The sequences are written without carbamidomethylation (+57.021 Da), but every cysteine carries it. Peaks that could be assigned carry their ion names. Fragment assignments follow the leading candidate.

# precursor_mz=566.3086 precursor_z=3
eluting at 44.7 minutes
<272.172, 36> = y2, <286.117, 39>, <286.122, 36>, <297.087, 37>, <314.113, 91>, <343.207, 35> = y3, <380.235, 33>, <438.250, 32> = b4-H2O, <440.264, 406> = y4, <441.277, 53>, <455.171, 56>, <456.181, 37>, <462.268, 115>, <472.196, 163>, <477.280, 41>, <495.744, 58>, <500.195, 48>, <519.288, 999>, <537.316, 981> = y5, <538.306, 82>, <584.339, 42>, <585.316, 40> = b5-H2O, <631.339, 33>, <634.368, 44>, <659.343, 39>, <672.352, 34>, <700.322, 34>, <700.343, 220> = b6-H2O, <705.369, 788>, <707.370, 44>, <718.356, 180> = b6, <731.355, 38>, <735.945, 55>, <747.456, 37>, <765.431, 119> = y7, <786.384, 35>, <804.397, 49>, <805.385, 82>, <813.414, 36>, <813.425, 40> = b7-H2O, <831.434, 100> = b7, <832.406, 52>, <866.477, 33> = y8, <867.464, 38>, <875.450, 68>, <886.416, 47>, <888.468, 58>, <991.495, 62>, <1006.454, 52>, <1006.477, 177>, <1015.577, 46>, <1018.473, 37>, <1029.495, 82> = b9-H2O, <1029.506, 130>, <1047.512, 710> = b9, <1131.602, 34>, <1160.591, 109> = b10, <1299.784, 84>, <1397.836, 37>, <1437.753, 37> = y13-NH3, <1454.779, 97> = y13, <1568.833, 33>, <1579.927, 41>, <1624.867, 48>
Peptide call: EIGRFDLTDIPPAPR, probability 0.99
Modifications: none | Elemental formula: C76H121N21O23 | Precursor mass error: +5.6 ppm | Cleavages seen: 9 of 14 | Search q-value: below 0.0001 | Source protein: Chaperone protein DnaK (dnaK, A0A3M7LBM4) | Position in protein: 447-461

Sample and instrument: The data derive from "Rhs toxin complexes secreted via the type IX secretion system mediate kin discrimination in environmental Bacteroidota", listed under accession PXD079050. The sample was sourced from Chryseobacterium nematophagum. Protease for the digest: trypsin. Measured on timsTOF HT.